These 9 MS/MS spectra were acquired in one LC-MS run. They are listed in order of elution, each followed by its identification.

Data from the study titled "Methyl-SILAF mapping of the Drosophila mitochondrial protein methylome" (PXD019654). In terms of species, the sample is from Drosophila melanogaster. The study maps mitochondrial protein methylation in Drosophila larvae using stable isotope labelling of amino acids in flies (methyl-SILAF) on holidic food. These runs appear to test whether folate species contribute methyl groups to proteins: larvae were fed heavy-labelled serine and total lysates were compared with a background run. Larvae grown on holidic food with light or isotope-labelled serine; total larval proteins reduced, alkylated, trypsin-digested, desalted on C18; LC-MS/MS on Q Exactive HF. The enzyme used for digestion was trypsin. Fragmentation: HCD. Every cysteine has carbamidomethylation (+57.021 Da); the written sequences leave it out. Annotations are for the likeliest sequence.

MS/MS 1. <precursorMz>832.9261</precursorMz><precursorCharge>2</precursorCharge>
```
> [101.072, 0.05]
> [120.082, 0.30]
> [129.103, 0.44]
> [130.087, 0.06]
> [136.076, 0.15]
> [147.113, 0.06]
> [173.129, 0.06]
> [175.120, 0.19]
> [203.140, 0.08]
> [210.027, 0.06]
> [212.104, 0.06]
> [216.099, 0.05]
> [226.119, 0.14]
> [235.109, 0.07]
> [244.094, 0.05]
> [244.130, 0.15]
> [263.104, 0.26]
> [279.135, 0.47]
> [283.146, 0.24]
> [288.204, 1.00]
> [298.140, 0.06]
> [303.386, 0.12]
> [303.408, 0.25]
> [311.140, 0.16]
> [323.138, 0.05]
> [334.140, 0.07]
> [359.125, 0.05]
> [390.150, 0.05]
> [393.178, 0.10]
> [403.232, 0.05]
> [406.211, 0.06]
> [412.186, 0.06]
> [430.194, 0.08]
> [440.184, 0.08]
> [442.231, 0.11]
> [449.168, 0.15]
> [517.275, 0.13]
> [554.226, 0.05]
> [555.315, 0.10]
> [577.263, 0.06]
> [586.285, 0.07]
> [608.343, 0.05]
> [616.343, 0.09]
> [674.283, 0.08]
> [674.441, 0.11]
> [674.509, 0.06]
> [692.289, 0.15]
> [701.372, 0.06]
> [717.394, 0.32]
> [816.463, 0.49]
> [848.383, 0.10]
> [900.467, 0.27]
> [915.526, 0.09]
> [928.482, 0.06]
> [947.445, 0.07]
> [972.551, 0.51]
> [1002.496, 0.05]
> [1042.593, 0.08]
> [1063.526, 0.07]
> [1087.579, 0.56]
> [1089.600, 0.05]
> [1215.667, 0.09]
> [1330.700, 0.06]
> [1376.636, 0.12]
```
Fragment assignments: y2 288.204, y10 1087.579, y9 972.551, y7 816.463, y6 717.394, imm(F) 120.082, b2 263.104, y1 175.120, int. DK 244.130, b4 449.168, b6 692.289, y4 517.275, b13 1376.636, int. VNDI 442.231, b8 848.383, y8 915.526, y11 1215.667, y5 616.343, int. DADK 430.194, b6-H2O 674.283, b3 334.140, b9 947.445, a2 235.109, b5 577.263, y13 2+ 701.372, y12 1330.700, y11 2+ 608.343, y3 403.232
Rank 1: FDADKDGVVTVNDIR selected as M+1 [confident]
Cleavages seen: 13 of 14; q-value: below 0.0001; Residues the ladder does not order: F1-D2

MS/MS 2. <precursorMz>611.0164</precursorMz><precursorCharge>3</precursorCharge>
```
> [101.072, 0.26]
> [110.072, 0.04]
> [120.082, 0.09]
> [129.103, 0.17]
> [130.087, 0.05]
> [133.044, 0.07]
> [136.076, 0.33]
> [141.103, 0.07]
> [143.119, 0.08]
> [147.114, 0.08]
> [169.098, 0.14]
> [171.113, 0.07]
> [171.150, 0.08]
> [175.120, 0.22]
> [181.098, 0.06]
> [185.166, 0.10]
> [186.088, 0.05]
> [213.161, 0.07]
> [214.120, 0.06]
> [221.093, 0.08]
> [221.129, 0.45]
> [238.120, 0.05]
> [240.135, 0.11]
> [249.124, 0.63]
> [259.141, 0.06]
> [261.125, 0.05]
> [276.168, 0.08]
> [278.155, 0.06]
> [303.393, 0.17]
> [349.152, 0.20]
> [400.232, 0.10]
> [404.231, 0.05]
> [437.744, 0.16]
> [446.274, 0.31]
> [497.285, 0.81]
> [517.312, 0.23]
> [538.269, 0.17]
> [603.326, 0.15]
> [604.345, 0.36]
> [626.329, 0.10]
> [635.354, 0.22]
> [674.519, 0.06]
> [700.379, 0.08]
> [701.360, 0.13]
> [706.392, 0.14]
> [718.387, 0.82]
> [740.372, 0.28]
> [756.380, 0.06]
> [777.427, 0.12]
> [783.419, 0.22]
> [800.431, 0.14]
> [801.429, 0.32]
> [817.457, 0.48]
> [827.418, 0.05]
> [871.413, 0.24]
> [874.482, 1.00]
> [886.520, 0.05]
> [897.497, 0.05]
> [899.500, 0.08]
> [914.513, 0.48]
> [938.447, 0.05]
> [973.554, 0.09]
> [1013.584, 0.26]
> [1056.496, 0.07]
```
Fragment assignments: y7 718.387, b8 914.513, y8 817.457, y6 604.345, b7 801.429, y4 446.274, imm(Q) 101.072, b9 1013.584, y5 517.312, y1 175.120, b7-H2O 783.419, b5 603.326, y8-NH3 800.431, y7-NH3 701.360, imm(F) 120.082, y9-NH3 899.500, b2 276.168, b6 700.379, a8 886.520, b3 404.231
Rank 1: KFQQAPTIVVNSAGITR selected as M+1 [confident]
Cleavages seen: 12 of 16; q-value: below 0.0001; Residues the ladder does not order: K1-F2, Q4-A5, G14-T16

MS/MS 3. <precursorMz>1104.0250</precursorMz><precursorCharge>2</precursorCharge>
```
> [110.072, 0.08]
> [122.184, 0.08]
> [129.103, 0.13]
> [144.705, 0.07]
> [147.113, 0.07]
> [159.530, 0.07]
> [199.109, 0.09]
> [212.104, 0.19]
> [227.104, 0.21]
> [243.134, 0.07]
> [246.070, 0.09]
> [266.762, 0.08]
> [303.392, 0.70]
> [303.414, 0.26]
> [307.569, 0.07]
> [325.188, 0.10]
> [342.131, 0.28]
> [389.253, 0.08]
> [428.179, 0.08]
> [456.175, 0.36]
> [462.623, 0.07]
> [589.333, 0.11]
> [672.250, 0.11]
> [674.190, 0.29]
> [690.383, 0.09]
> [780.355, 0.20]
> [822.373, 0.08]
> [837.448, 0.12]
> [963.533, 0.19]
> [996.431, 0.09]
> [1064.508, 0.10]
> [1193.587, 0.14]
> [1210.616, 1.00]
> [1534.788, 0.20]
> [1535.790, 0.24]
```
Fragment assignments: y10 1210.616, int. PEDN 456.175, int. PED 342.131, y13 M+1 1535.790, y13 1534.788, y10-NH3 1193.587, y1-H2O 129.103, y7 837.448, b6 672.250, y5 589.333, int. PNI 325.188, b9 996.431, y6 690.383, y3 389.253, y1 147.113
Rank 1: DTPEDNPNIPFEFTAENKK selected as M+1 [fairly confident]
Cleavages seen: 7 of 18; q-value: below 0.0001; Residues the ladder does not order: D1-N6, P7-I9, P10-E12, A15-E16, N17-K18

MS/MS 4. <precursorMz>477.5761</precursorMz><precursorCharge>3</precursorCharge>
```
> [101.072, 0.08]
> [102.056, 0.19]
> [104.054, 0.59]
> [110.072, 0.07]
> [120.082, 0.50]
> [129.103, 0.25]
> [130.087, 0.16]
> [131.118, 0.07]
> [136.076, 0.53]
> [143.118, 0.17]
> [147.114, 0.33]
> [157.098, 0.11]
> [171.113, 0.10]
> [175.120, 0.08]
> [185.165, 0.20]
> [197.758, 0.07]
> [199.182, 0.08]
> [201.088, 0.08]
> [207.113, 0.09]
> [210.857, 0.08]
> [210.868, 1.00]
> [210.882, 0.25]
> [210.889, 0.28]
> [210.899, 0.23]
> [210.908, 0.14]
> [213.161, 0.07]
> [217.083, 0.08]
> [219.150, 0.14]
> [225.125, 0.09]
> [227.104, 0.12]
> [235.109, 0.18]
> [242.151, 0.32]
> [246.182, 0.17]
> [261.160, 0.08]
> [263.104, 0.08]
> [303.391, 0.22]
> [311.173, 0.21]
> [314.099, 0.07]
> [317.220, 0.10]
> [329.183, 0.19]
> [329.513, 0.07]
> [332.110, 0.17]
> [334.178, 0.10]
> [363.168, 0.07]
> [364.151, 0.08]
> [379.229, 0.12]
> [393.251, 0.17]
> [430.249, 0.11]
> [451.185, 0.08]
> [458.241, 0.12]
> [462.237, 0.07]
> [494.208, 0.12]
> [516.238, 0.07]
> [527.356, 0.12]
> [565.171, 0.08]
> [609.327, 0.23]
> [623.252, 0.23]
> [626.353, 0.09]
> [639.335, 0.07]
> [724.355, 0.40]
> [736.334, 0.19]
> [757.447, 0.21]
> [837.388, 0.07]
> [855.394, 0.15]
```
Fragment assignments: imm(M) 104.054, imm(F) 120.082, y6 724.355, y1 147.114, b2 242.151, y1-H2O 129.103, y5 609.327, b3-H2O 311.173, b3 329.183, int. DTD 332.110, y3 393.251, y2 246.182, y1-NH3 130.087, y7 855.394, b4-H2O 458.241, int. SFV 334.178, b2-NH3 225.125, imm(Q) 101.072, int. TDF 364.151, int. QSFV 462.237, y7-H2O 837.388, int. QSF 363.168, int. DTD-H2O 314.099
Rank 1: IQSFVMDTDFVK selected as M+1 [confident]
Cleavages seen: 8 of 11; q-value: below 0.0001; Residues the ladder does not order: I1-Q2, F4-V5, T8-D9

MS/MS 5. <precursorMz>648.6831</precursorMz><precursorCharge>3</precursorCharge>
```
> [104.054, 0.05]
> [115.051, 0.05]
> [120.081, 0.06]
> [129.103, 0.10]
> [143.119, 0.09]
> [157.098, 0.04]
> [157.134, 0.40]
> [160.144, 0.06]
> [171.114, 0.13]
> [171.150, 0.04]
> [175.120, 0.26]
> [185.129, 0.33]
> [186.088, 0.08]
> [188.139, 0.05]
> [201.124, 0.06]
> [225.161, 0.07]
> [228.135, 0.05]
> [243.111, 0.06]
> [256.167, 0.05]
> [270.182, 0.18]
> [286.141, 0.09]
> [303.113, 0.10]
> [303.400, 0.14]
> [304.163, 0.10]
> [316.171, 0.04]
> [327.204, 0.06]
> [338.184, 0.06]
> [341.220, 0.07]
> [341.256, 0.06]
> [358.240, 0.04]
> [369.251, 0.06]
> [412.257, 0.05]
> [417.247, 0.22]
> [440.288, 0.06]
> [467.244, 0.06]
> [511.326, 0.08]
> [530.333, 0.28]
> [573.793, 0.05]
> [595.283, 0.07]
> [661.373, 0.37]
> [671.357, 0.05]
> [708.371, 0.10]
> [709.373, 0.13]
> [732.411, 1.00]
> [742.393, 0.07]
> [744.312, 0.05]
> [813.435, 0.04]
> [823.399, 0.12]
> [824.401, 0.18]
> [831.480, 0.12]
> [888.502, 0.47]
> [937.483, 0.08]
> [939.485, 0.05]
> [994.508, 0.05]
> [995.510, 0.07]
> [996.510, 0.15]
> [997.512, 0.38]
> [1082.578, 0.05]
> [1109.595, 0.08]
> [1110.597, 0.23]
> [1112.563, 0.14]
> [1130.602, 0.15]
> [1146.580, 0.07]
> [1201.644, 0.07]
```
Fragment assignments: y6 732.411, y8 888.502, y5 661.373, y4 530.333, y1 175.120, y3 417.247, b3 270.182, y11 1130.602, b13 1112.563, b2 171.114, y7 831.480, int. GV-CO 129.103, int. AAC 303.113, y2 304.163, a2 143.119, int. GQ 186.088, b6 511.326, b8 742.393, y12 1201.644, int. VVAA 341.220, int. GVVA 327.204, a4 341.256, b5 440.288, b4 369.251, int. GGQ 243.111, b7 671.357, int. GVA 228.135, imm(M) 104.054, int. GVV 256.167, int. GG 115.051, b9 813.435, int. GV 157.098, int. AML 316.171
Rank 1: LGVVAACAAGGQGVAMLIER selected as M+1 [confident]
Cleavages seen: 16 of 19; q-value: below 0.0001; Residues the ladder does not order: L1-G2, G10-Q12

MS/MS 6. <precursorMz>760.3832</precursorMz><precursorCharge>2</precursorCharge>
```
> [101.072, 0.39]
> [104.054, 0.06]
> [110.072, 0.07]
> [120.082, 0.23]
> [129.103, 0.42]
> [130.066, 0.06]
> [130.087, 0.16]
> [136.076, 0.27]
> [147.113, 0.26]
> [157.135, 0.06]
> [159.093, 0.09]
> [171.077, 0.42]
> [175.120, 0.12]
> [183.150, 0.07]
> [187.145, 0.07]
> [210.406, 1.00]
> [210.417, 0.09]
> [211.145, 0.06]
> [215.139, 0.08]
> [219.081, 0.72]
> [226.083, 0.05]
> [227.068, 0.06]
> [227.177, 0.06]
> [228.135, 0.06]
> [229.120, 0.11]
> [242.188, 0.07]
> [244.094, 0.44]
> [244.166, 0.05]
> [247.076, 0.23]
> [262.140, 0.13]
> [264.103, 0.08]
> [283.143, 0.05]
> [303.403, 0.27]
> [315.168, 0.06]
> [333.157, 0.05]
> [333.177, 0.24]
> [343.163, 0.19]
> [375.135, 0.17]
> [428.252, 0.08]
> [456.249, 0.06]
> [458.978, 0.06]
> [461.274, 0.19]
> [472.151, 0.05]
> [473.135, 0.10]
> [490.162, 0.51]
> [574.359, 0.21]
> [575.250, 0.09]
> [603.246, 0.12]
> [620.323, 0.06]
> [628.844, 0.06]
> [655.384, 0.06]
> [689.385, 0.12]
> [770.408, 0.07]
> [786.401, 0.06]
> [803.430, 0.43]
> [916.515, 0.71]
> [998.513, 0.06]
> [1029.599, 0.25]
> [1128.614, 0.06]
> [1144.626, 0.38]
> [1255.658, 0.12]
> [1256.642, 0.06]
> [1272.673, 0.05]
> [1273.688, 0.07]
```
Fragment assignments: a2 219.081, y8 916.515, b4 490.162, int. QD 244.094, y7 803.430, y1-H2O 129.103, imm(Q) 101.072, y10 1144.626, y1 147.113, y9 1029.599, y3 333.177, b2 247.076, y5 574.359, int. LND 343.163, y4 461.274, b3 375.135, y1-NH3 130.087, y2 262.140, b5 603.246, y6 689.385, y11-NH3 1255.658, int. DI 229.120, b4-NH3 473.135, a5 575.250, int. DLKA 428.252, int. LK 242.188, y3-H2O 315.168, int. DILN 456.249, int. LN 228.135, int. IL 227.177, imm(M) 104.054, y7-NH3 786.401, b4-H2O 472.151
Rank 1: DMQDILNDLKADK selected as M+1 [confident]
Cleavages seen: 11 of 12; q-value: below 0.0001; Residues the ladder does not order: D1-M2

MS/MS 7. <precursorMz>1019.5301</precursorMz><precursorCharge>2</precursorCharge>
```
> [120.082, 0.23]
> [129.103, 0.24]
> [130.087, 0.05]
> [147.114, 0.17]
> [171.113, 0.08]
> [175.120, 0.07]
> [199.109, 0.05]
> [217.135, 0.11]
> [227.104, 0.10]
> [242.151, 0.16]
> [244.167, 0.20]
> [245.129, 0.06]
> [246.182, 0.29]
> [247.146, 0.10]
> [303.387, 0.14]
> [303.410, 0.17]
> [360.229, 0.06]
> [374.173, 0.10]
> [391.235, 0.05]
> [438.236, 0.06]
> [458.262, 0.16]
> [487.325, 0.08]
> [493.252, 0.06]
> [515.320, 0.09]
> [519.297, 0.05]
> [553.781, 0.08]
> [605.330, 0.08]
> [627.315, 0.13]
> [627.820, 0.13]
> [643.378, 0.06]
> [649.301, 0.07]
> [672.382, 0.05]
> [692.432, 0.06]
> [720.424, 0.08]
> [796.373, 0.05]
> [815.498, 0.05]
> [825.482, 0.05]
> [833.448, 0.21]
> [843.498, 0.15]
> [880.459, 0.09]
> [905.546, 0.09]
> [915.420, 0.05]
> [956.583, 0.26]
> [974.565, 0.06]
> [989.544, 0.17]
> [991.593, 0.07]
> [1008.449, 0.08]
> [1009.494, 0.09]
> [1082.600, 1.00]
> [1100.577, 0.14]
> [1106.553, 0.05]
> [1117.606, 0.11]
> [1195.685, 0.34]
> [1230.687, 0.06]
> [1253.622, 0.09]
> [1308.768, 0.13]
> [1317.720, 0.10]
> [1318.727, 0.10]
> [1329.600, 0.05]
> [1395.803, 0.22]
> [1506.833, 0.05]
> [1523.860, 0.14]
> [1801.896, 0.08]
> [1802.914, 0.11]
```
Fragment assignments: y1-H2O 129.103, imm(F) 120.082, y8 833.448, y2 244.167, y1 147.114, y10 989.544, b3 242.151, y11-NH3 1100.577, y11 1117.606, y13 M+1 1318.727, y13 1317.720, b2 171.113, y12 1230.687, y3 391.235, y1-NH3 130.087, y4 519.297
Rank 1: VAAMFAESIQGVGGTVQFPK selected as M+1 [confident]
Cleavages seen: 11 of 19; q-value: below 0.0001; Residues the ladder does not order: V1-A2, M4-E7, G11-V12, G13-V16

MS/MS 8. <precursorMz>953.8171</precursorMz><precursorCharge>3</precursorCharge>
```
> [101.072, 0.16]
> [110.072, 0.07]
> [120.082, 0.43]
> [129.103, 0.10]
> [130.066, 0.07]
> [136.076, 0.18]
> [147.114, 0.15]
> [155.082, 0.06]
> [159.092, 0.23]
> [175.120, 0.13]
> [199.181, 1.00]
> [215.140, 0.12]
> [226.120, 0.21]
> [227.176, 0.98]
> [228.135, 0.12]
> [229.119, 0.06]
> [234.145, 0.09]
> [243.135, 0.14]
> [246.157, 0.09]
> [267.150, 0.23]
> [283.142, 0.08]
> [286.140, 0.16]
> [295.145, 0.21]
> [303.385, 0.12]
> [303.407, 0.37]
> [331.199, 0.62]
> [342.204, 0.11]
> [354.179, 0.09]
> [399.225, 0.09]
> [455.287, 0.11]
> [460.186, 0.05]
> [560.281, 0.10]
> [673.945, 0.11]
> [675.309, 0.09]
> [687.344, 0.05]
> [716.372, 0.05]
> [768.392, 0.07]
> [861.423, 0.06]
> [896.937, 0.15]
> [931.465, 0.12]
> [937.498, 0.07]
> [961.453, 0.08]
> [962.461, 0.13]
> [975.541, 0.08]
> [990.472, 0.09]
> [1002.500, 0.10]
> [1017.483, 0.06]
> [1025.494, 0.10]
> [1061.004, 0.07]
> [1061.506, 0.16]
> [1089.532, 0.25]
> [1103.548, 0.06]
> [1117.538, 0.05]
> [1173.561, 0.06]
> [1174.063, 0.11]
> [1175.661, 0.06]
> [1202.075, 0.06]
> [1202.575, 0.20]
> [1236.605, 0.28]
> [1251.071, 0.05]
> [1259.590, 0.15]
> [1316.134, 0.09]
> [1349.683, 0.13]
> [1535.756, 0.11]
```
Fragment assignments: a2 199.181, b2 227.176, y3 331.199, imm(F) 120.082, y11 1236.605, y10 1089.532, imm(W) 159.092, int. PQ 226.120, y22 2+ M+1 1202.575, imm(Q) 101.072, y19 2+ M+1 1061.506, int. LDG 286.140, y1 147.114, y23 2+ 1259.590, y16 2+ 896.937, y12 1349.683, y8 931.465, b4 455.287, int. LLD 342.204, y21 2+ M+1 1174.063, y13 1535.756, y18 2+ 1025.494, y1-H2O 129.103, y9 1002.500, y24 2+ 1316.134, y2 234.145, int. LLDG 399.225, int. GPQA 354.179, y17 2+ 961.453, int. GPQ 283.142, y19 2+ 1061.004, y13 2+ 768.392, int. LD 229.119, y21 2+ 1173.561, y15 2+ 861.423, y22 2+ 1202.075, int. GP 155.082, y23-NH3 2+ 1251.071, y6 716.372
Rank 1: LLLDGPQAQEAADWLFSANTNRDPSK selected as M+2 [confident]
Cleavages seen: 19 of 25; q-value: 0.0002; Residues the ladder does not order: P6-Q7, A12-D13, N19-T20, N21-D23

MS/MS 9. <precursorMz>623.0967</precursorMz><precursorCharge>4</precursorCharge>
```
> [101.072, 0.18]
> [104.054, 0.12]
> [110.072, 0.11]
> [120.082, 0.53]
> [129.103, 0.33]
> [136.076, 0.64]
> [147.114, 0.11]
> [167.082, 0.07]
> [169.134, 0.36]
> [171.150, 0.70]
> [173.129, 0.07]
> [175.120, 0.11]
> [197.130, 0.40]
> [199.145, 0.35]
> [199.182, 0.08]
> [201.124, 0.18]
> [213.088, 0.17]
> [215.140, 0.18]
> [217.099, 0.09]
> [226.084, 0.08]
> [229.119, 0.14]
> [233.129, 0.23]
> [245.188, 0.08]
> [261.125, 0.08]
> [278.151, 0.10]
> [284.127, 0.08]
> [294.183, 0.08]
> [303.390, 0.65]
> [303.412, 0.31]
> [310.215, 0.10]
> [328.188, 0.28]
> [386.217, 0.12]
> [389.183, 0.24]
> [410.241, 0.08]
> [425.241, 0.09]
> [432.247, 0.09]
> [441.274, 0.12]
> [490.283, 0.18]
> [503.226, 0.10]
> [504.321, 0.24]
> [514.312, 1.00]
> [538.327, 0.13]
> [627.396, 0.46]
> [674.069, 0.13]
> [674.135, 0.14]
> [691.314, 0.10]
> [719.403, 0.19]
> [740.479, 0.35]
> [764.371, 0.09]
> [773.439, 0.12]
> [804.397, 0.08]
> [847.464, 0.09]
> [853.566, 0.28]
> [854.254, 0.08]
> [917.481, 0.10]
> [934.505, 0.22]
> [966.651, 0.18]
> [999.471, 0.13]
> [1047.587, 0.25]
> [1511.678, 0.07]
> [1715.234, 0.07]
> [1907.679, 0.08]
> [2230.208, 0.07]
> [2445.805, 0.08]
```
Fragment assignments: y4 514.312, a2 171.150, imm(Y) 136.076, imm(F) 120.082, y5 627.396, b2 199.145, y6 740.479, y1-H2O 129.103, y7 853.566, b3 328.188, int. PYQ 389.183, int. PY-CO 233.129, y8 966.651, imm(Q) 101.072, int. VE-CO 201.124, int. PD 213.088, int. VE 229.119, b5 538.327, imm(M) 104.054, b4 441.274, y1 147.114, int. PDFSML 691.314, int. PYQN 503.226, int. PY 261.125
Rank 1: VVELPYQNPDFSMLLLLPNRK selected as M+3 [fairly confident]; VVELPYQN[+0.9840]PDFSMLLLLPNRK selected as M+2 [doubtful]
Deamidation and a 13C precursor both add about 1 Da.
Cleavages seen: 10 of 20; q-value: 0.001; Residues the ladder does not order: Y6-M13, P18-R20